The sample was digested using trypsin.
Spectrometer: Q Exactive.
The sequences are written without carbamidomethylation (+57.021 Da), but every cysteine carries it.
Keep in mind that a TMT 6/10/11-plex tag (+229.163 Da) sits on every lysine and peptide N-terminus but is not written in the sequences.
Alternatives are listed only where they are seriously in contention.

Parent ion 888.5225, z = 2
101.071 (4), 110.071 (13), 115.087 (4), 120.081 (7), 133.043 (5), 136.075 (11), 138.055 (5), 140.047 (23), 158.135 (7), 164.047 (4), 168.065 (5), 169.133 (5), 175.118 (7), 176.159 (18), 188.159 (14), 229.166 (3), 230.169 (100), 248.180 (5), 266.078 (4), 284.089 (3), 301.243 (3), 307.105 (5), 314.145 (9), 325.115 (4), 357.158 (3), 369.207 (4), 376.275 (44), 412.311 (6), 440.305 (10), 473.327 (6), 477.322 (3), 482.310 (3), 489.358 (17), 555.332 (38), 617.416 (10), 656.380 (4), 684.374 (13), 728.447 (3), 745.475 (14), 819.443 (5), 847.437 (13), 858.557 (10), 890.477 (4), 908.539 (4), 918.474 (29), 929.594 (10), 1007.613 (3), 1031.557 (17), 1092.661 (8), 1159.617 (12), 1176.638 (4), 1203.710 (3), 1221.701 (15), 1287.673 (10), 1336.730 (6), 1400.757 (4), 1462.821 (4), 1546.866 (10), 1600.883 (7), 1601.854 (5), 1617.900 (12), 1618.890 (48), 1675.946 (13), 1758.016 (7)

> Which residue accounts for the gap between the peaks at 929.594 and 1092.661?
Spacing 163.067 -> tyrosine (Y), residue mass 163.063.

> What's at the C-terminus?
Lysine (K)

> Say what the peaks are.
Q immonium 101.071
Y immonium 136.075
intact tag 230.169
y1 376.275
a2 412.311
b2 440.305
y2 489.358
b3 555.332
y3 617.416
a4 656.380
b4 684.374
y4-NH3 728.447
y4 745.475
a5 819.443
b5 847.437
y5 858.557
a6 890.477
b6 918.474
y6 929.594
b7 1031.557
y7 1092.661
b8 1159.617
y8 1221.701
b9 1287.673
y9 1336.730
b10 1400.757

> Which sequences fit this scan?
PIDEYAIQQLK
Confidence: 99%

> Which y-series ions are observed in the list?
y1, y2, y3, y4, y5, y6, y7, y8 and y9.

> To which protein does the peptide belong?
Histidine kinase/HSP90-like ATPase domain-containing protein (NEMVEDRAFT_v1g178640, A7RJ66), residues 518 to 528; it is shared, with other genes numbering 1.

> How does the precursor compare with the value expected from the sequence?
By calculation the m/z is 888.5190, which means an error of +3.9 ppm.

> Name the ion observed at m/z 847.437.
Peak at m/z 847.437, assigned b5: the first 5 residues (PIDEY), charge 1+.